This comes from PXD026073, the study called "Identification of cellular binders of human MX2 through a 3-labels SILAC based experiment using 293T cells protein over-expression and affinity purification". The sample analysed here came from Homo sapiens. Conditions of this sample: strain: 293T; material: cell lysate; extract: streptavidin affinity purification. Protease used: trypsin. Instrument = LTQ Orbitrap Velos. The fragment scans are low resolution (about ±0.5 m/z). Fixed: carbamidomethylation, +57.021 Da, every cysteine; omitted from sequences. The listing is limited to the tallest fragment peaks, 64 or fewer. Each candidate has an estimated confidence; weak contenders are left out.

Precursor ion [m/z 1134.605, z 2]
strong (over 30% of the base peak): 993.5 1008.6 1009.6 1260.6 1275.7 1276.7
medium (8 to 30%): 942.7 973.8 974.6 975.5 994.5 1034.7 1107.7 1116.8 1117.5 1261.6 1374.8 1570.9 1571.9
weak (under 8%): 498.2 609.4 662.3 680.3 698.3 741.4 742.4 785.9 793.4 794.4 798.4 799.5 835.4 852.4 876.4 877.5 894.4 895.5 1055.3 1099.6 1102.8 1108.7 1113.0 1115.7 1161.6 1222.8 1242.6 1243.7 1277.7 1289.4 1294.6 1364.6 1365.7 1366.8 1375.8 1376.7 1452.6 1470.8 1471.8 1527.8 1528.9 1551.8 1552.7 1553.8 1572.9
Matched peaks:
741.4  y7
798.4  y8
1008.6  y10
1107.7  y11
1275.7  y13
1374.8  y14
1570.9  y16
942.7  y19²⁺
1034.7  y21²⁺
698.3  b7
894.4  b9
993.5  b10
1161.6  b12
1260.6  b13
1470.8  b15
1527.8  b16
680.3  b7-H2O
876.4  b9-H2O
975.5  b10-H2O
1242.6  b13-H2O
742.4  y7 isotope
799.5  y8 isotope
877.5  b9-H2O isotope
895.5  b9 isotope
994.5  b10 isotope
1009.6  y10 isotope
1108.7  y11 isotope
1243.7  b13-H2O isotope
1261.6  b13 isotope
1276.7  y13 isotope
1375.8  y14 isotope
1471.8  b15 isotope
1528.9  b16 isotope
1571.9  y16 isotope
Match: [+42.0106]-ASPSPTDPVVPAVPIGPPPAGFR
Confidence: very low, 35%
Measured neutral mass: 2267.195 Da